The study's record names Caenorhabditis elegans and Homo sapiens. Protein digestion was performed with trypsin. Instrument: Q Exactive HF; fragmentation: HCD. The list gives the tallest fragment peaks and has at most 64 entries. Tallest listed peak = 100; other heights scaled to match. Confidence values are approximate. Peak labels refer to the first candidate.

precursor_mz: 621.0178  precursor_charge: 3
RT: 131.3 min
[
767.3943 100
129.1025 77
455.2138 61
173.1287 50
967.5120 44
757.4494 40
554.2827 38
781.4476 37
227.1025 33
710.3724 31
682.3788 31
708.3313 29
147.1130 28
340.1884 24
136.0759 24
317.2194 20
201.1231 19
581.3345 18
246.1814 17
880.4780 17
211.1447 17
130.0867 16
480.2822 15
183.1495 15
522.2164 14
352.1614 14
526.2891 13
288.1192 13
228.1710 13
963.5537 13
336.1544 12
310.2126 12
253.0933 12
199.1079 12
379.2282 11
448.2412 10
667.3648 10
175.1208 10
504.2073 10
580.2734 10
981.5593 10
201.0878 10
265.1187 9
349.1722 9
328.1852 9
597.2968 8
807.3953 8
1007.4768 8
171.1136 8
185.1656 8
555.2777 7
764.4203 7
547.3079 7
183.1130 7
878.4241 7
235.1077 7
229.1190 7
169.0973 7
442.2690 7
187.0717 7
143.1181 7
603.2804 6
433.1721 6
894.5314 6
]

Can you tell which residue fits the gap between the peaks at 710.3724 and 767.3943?
That is a gap of 57.0219, so it matches glycine (G) (residue mass 57.0215).

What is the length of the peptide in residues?
17 amino acid residues.

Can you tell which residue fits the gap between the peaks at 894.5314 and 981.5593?
Measured gap 87.0279 versus residue mass 87.0320: a match to serine (S).

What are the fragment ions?
ion	m/z
y1 +K	147.11
y2 +V	246.18
y3 +A	317.22
y4 +Y	480.28
y5 +T	581.33
y6 +E	710.37
y7 +G	767.39
y8 +I	880.48
y9 +S	967.51
b2 +VK	228.17
b6	682.38
b7 +V	781.45
b8 +I	894.53
b9 +S	981.56
y1-H2O	129.10
y1-NH3	130.09
b2-NH3	211.14
b7-NH3	764.42
b9-H2O	963.55
internal-GET	288.12
internal-IDV	328.19
internal-TYA	336.15
internal-PEI	340.19
internal-PEID	455.21
internal-PEIDV	554.28
internal-PEIDVI	667.36
Imm-Y	136.08

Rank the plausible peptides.
VKPEIDVISIGETYAVK
Assignment confidence: 99%

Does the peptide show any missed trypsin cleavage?
There are none.

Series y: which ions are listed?
y1, y2, y3, y4, y5, y6, y7, y8 and y9.